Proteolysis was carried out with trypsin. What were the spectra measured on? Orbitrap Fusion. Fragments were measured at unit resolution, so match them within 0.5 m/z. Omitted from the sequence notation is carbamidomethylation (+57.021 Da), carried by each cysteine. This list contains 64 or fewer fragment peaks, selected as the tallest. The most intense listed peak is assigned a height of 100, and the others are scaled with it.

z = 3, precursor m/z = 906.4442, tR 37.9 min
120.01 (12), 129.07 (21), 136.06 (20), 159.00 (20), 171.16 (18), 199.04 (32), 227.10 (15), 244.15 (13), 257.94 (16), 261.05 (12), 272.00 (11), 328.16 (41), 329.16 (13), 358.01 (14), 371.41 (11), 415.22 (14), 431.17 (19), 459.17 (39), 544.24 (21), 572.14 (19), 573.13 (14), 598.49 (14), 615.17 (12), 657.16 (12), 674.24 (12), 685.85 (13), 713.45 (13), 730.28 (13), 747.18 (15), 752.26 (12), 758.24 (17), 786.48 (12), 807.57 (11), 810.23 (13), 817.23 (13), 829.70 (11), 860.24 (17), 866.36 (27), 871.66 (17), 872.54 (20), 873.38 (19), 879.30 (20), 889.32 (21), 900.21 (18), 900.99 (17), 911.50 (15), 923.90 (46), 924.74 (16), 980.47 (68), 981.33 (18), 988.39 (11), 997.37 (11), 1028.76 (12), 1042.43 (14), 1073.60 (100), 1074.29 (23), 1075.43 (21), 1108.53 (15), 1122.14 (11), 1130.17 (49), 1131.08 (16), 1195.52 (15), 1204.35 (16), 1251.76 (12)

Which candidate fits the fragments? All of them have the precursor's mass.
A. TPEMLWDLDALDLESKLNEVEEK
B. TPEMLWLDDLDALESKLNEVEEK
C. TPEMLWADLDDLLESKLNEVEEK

Option B: TPEMLWLDDLDALESKLNEVEEK.

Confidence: 0.99
Peak labels:
  129.07 y1-H2O
  159.00 W immonium
  171.16 a2
  199.04 b2
  328.16 b3
  459.17 b4
  544.24 a5
  572.14 b5
  615.17 y5-H2O
  730.28 y6-NH3 or a6
  747.18 y6
  752.26 y13(2+)
  758.24 b6
  860.24 y7
  866.36 y15(2+)
  923.90 y16(2+)
  980.47 y17(2+)
  988.39 y8
  1073.60 y18(2+)
  1130.17 y19(2+)
  1195.52 y20(2+)
  1204.35 y10